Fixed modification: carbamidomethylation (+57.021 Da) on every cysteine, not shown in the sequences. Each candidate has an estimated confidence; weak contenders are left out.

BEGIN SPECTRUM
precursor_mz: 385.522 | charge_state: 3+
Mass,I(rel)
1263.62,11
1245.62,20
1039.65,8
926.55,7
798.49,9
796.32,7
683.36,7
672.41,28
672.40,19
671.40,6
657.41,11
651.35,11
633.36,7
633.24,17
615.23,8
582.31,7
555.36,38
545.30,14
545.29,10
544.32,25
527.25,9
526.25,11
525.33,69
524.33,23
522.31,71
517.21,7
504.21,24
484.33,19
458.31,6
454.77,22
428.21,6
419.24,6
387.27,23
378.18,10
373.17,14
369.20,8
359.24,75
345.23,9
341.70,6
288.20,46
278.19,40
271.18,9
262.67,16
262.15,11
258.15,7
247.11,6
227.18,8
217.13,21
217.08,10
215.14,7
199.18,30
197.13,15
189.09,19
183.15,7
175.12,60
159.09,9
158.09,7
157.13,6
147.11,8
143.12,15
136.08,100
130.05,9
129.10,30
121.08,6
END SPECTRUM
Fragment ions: 136.08 -> imm. Y; 158.09 -> y1-NH3; 175.12 -> y1; 258.15 -> b2; 271.18 -> y2-NH3; 288.20 -> y2; 359.24 -> y3; 373.17 -> b3; 504.21 -> b4; 522.31 -> y4; 651.35 -> y5; 796.32 -> b6
Peptide matches:
#1 KEDMEYALR (99%)
Matched intensity: 36%
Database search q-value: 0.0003
From protein: Serine/arginine-rich splicing factor 9 (SRSF9, Q13242)
Position in protein: 155-163
Organism: Homo sapiens
Stretches of unproven order: K1-E2

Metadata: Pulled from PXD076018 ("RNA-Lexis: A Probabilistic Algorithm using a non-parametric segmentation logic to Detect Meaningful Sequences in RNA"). Derived from Homo sapiens. Enzyme used for proteolysis: trypsin. For these measurements the instrument was Orbitrap Exploris 480. The peak lists were processed by MaxQuant, which moves fragments of known charge to their 1+ m/z.